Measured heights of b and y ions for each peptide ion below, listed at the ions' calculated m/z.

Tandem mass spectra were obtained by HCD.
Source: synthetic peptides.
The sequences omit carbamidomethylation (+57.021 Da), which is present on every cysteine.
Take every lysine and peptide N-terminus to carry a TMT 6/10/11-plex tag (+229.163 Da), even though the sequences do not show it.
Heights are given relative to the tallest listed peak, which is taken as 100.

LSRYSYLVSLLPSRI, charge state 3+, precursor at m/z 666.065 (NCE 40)
132.102	4	y1
293.697	19	b3^2
343.254	12	b1
375.235	6	y3
418.745	12	b5^2
472.288	77	y4
500.277	38	b6^2
556.819	50	b7^2
585.372	42	y5
606.353	42	b8^2
649.869	100	b9^2
698.456	17	y6
706.411	42	b10^2
762.953	17	b11^2
785.488	56	y7
827.470	8	y14^2
854.995	10	b13^2
884.556	33	y8
997.640	8	y9
999.546	8	b6
1112.630	8	b7
1298.731	8	b9

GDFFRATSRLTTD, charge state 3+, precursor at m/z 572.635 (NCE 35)
134.045	11	y1
235.092	24	y2
287.192	2	b1
336.140	3	y3
402.219	100	b2
426.732	28	b5^2
512.774	9	b7^2
549.287	50	b3
556.290	8	b8^2
605.325	3	y5
657.844	93	y11^2
692.357	11	y6
696.355	11	b4
715.357	6	y12^2
793.405	18	y7
864.442	28	y8

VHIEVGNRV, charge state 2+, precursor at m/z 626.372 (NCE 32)
329.239	100	b1
354.716	12	b4^2
432.761	8	b6^2
445.252	19	y4
462.257	24	y8^2
466.298	40	b2
544.320	48	y5
567.833	52	b8^2
579.382	21	b3
673.363	34	y6
708.424	52	b4
786.447	27	y7
807.493	11	b5
923.506	95	y8

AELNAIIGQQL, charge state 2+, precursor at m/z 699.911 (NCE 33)
132.102	2	y1
260.160	26	y2
301.207	3	b1
388.219	2	y3
430.250	6	b2
445.241	4	y4
543.334	7	b3
558.325	6	y5
657.377	21	b4
728.414	82	b5
841.498	100	b6
954.582	42	b7
1011.604	14	b8
1139.662	12	b9

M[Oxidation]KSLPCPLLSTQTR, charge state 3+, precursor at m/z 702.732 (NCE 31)
175.119	18	y1
411.251	18	b3^2
458.267	9	y8^2
467.793	100	b4^2
586.808	18	y10^2
592.305	27	y5
596.335	64	b6^2
701.404	18	b8^2
705.389	27	y6
757.946	9	b9^2
818.473	9	y7
865.495	9	y13^2
915.526	100	y8
934.580	18	b4
1075.556	18	y9
1172.609	100	y10